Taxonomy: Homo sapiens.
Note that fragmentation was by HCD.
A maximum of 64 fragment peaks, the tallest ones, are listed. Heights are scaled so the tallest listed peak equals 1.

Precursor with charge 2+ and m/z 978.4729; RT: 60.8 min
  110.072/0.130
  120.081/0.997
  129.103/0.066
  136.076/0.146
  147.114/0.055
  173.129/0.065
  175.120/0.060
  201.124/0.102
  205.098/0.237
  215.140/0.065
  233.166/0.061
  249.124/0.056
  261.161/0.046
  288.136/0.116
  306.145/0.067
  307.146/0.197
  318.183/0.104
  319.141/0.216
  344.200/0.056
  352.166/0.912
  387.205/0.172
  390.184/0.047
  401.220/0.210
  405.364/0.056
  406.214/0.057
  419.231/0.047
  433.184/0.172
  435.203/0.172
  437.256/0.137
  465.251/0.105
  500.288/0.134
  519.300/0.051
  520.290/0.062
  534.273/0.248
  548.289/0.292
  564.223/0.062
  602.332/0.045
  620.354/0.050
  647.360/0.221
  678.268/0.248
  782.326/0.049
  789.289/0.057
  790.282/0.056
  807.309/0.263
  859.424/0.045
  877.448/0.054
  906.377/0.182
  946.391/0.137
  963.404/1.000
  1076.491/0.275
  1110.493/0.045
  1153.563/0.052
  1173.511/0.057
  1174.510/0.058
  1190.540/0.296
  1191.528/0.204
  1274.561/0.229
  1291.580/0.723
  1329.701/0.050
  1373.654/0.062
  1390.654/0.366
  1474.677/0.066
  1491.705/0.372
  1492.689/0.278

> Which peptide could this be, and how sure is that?
FGFLTVTNLGVENMNHY
Conf.: 0.99
Could also be: nothing close

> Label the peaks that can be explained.
319.14 y2
433.18 y3
564.22 y4
678.27 y5
807.31 y6
906.38 y7
963.40 y8
1076.49 y9
1190.54 y10
1291.58 y11
1390.65 y12
1491.71 y13
205.10 b2
352.17 b3
465.25 b4
789.29 y6-H2O
790.28 y6-NH3
946.39 y8-NH3
1173.51 y10-NH3
1274.56 y11-NH3
1474.68 y13-NH3
548.29 b5-H2O
647.36 b6-H2O
437.26 a4
173.13 int(TV-CO)
201.12 int(TV)
215.14 int(LT)
233.17 int(FL-CO)
261.16 int(FL)
318.18 int(GFL)
419.23 int(GFLT)
110.07 imm H
120.08 imm F
136.08 imm Y
1174.51 y10-NH3+i